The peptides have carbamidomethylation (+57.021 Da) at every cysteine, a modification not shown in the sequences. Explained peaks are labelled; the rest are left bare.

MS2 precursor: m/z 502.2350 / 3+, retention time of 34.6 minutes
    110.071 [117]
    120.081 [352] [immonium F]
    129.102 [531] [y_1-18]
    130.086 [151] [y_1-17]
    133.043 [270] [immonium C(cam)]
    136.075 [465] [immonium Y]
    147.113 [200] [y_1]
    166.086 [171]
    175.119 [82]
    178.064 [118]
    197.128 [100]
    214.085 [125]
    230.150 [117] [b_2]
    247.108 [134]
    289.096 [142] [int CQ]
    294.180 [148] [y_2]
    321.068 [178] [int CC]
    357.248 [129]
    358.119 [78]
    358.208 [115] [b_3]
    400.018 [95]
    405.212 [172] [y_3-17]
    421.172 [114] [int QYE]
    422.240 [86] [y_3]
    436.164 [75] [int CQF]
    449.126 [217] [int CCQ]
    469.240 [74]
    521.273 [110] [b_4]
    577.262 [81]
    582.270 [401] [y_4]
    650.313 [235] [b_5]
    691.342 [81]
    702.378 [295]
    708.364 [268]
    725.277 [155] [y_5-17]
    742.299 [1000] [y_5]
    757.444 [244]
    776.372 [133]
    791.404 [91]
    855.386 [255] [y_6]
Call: TKQYEICCQFK
How sure: 0.99
Modified residues: only the fixed ones
Molecular formula: C65H101N17O20S2
Theoretical neutral mass: 1503.6850 Da
Explained intensity: 69%
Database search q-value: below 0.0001
From protein: Tegument antigen (A12, P14202)
Location: 110-120
Species: Schistosoma mansoni
Observed mass: 1503.683 Da

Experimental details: Species sampled: Schistosoma mansoni. The proteins had been digested by trypsin. Measurements were performed with Q Exactive HF as the instrument.